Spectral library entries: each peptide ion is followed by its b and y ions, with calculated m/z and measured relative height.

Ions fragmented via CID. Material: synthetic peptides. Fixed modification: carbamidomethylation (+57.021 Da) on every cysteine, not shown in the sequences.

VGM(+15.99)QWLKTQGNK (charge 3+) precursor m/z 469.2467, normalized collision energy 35
147.113,0.01 y1
157.097,0.03 b2
274.145,0.02 y5++
304.133,0.03 b3
318.177,0.03 y3
338.193,0.07 y6++
394.735,0.06 y7++
430.228,0.03 b7++
432.191,0.02 b4
446.236,0.05 y4
480.752,0.01 b8++
487.775,0.07 y8++
544.781,0.02 b9++
547.283,0.10 y5
551.804,0.15 y9++
573.292,0.04 b10++
618.270,0.04 b5
625.322,0.62 y10++
630.314,0.04 b11++
653.832,1.00 y11++
675.378,0.07 y6
731.354,0.03 b6
788.462,0.01 y7

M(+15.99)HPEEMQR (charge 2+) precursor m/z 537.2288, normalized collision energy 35
175.119,0.01 y1
285.102,0.24 b2
395.182,0.03 y6++
434.218,0.04 y3
450.173,0.02 b7++
463.711,0.03 y7++
511.197,0.02 b4
563.261,0.03 y4
640.240,0.03 b5
692.303,0.02 y5
771.280,0.02 b6
789.356,1.00 y6
899.339,0.02 b7
926.415,0.01 y7

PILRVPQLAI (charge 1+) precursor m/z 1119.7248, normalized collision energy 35
480.329,0.77 b4
541.334,0.36 y5
579.398,0.41 b5
640.403,0.09 y6
796.504,0.12 y7
804.509,0.17 b7
909.588,0.15 y8
917.593,0.33 b8
988.630,1.00 b9
1022.672,0.05 y9

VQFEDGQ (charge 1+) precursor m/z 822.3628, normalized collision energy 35
319.125,0.06 y3
375.203,0.10 b3
448.167,0.10 y4
504.245,0.20 b4
595.236,1.00 y5
619.272,0.51 b5
676.294,0.33 b6
723.294,0.03 y6

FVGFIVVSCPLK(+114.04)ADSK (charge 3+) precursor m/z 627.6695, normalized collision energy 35
234.145,0.04 y2
247.144,0.13 b2
304.166,0.03 b3
349.172,0.01 y3
420.209,0.03 y4
436.745,0.06 y7++
451.234,0.04 b4
516.761,0.06 y8++
560.277,0.09 y9++
564.318,0.07 b5
659.345,0.12 y11++
662.347,0.02 y5
663.386,0.04 b6
715.887,0.29 y12++
731.400,0.01 b12++
762.455,0.03 b7
775.431,0.01 y6
789.421,0.03 y13++
817.932,1.00 y14++
824.432,0.02 b14++
849.487,0.02 b8
867.948,0.06 b15++
872.484,0.09 y7
1009.518,0.01 b9
1032.514,0.02 y8
1119.546,0.03 y9
1218.615,0.01 y10
1219.654,0.01 b11

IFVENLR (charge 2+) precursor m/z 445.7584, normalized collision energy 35
175.119,0.01 y1
261.160,0.40 b2
315.682,0.03 y5++
360.228,0.06 b3
389.216,0.03 y6++
402.246,0.05 y3
489.271,0.01 b4
531.289,0.19 y4
630.357,1.00 y5
777.425,0.08 y6

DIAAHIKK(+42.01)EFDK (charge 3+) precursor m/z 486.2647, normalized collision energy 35
229.118,0.05 b2
354.682,0.01 y5++
475.271,0.01 y7++
543.801,0.04 y8++
579.319,0.09 y9++
614.838,1.00 y10++
655.841,0.02 b11++

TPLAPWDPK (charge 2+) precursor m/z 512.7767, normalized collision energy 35
199.108,0.03 b2
244.166,0.59 y2
312.192,0.07 b3
321.666,0.04 y5++
383.229,0.20 b4
413.727,0.02 y7++
462.253,0.08 y8++
642.325,0.35 y5
713.362,0.10 y6
781.388,1.00 b7
826.446,0.09 y7